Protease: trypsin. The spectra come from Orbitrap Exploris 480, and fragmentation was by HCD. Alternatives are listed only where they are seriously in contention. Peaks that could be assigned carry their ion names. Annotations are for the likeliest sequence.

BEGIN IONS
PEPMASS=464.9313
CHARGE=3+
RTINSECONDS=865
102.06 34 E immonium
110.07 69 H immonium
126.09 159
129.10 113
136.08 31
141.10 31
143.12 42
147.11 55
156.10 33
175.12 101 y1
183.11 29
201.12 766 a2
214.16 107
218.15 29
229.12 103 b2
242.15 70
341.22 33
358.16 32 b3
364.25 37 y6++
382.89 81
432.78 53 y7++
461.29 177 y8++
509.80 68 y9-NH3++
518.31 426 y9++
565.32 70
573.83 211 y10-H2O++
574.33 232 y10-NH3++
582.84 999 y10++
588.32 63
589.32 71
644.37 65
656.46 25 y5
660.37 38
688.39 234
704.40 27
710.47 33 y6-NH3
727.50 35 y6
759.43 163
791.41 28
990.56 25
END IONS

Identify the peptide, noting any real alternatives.
DIENGHALIVRR
Probability correct: 99%
Also possible: -

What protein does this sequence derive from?
Proline--tRNA ligase (proS, Q6LZD3, Methanococcus maripaludis), residues 343 to 354.

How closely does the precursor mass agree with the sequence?
theoretical_mz=464.9284; error=+6.3 ppm.

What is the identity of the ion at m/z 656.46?
m/z 656.46, ion y5, the last 5 residues (LIVRR), charge 1+.